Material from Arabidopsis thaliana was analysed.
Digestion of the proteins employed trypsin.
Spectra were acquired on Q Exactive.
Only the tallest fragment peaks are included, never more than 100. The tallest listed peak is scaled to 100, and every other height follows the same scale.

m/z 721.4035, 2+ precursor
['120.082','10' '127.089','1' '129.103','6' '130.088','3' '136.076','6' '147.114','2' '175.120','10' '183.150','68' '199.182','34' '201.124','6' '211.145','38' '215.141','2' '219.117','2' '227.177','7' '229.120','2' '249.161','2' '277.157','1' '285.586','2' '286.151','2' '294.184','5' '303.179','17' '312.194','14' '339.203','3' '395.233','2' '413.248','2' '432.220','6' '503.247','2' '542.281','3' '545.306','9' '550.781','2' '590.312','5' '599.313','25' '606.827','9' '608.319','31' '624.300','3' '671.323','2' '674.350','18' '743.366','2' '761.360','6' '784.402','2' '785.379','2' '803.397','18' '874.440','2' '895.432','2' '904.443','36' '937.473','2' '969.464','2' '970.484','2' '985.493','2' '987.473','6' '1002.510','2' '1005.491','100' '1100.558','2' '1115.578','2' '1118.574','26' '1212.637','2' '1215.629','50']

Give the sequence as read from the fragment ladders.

Precursor m/z = 721.4035, charge = 2+, neutral mass = 1440.792 Da.

In the y series, reading runs from the C-terminus and begins at water plus a proton (19.018):
y1 175.120: +156.102 = R
y2 303.179: +128.059 = Q
y3 432.220: +129.041 = E
y4 545.306: +113.086 = L/I
y5 674.350: +129.044 = E
y6 803.397: +129.047 = E
y7 904.443: +101.046 = T
y8 1005.491: +101.048 = T
y9 1118.574: +113.083 = L/I
y10 1215.629: +97.055 = P
Beyond the last y ion, up to the whole peptide (MH+): 226.17 = perhaps L/I + L/I

Reading, N- to C-terminus: {226.17}PLTTEELEQR (unresolved stretches are given as masses). L = Leu or Ile.

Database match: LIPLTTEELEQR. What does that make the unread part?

226.17 Da is LI, whose residues add up to 226.168.
The peptide's calculated mass is 1440.782 Da.

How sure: 0.99
Marked peaks:
y8 1005.491
internal IP-CO 183.150
y10 1215.629
internal IP 211.145
y7 904.443
a2 199.182
y10++ 608.319
y9 1118.574
y10-H2O++ 599.313
y5 674.350
y6 803.397
y2 303.179
internal PLT 312.194
y1 175.120
y4 545.306
b2 227.177
y8-H2O 987.473
y3 432.220
internal PLT-H2O 294.184
internal LT 215.141
y6-H2O 785.379
y9-H2O 1100.558
y9-H2O++ 550.781
y2-NH3 286.151
y8++ 503.247